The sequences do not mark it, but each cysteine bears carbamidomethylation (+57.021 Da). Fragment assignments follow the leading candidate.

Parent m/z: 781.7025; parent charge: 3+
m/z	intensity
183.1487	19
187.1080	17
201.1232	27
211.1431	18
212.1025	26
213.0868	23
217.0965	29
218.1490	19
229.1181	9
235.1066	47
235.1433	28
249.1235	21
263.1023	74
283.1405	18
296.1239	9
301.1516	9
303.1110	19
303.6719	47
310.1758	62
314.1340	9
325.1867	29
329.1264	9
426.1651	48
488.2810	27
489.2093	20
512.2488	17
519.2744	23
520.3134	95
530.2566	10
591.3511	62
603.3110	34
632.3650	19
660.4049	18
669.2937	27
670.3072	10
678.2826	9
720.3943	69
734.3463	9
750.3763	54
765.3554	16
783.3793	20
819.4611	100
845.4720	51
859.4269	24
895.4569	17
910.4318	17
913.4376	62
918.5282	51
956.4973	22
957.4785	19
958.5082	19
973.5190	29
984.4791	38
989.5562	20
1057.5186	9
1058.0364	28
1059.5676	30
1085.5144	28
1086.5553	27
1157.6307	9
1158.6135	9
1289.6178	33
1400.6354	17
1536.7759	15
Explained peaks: 263.1023 [b2]; 913.4376 [y7]; 750.3763 [y6]; 426.1651 [b3]; 235.1066 [a2]; 984.4791 [y8]; 603.3110 [y5]; 1289.6178 [y11]; 1085.5144 [y9]; 488.2810 [y4]; 1400.6354 [y12-NH3]; 301.1516 [int(GDK)]
Interpretation: FDYVTGDKQGFTAYFDNNLK (0.99)
Modified residues: none
Formula: C108H151N25O34
Monoisotopic mass: 2342.0855 Da
Precursor mass error: +0.1 ppm
Share of listed intensity explained: 26%
Cleavages seen: 9 of 19
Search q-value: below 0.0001
Protein: Ribosome biogenesis GTPase YqeH (yqeH, A0AAX1K293)
Location: 268-287
Taxon: Streptococcus mutans
Neutral mass: 2342.086 Da
Stretches of unproven order: F1-D2, V4-Q9, G10-F11, N17-K20

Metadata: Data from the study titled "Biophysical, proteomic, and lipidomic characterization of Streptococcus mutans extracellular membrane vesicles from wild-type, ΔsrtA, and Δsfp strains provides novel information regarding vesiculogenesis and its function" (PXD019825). Source species: Streptococcus mutans serotype C. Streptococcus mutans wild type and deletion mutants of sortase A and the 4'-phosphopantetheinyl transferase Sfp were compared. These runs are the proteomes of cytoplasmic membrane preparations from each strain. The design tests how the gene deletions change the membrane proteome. The sample: material: cytoplasmic membrane; medium: Terleckyj defined medium; genotype: wild type. The enzyme used for digestion was trypsin. The instrument in this experiment was Q Exactive HF.